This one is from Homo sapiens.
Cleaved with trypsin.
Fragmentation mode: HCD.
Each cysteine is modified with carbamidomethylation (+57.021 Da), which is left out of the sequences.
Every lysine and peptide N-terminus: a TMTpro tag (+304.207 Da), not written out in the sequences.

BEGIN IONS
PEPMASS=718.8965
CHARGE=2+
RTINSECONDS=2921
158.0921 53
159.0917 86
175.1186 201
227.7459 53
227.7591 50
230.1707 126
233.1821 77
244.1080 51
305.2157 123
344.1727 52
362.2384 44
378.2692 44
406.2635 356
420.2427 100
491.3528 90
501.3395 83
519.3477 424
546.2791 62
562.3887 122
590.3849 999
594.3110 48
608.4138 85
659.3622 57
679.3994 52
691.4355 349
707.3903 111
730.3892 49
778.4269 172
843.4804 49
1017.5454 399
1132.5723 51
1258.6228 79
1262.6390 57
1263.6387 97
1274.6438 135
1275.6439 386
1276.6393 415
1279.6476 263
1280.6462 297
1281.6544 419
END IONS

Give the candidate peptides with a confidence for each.
1. DSSLALGAGWR (confidence 99%)

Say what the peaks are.
m/z 175.1186: y1+ +R
m/z 546.2791: y5+
m/z 659.3622: y6+ +L
m/z 730.3892: y7+ +A
m/z 843.4804: y8+ +L
m/z 1017.5454: y10+ +SS
m/z 420.2427: b1+ +D
m/z 594.3110: b3+ +SS
m/z 707.3903: b4+ +L
m/z 778.4269: b5+ +A
m/z 158.0921: y1-NH3+
m/z 344.1727: y2-NH3+
m/z 679.3994: a4+
m/z 159.0917: imm(W)
m/z 305.2157: intact tag

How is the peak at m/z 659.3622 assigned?
The ion y6+ accounts for m/z 659.3622: the last 6 residues (LGAGWR), charge 1+.

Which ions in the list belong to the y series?
y1, y5, y6, y7, y8 and y10.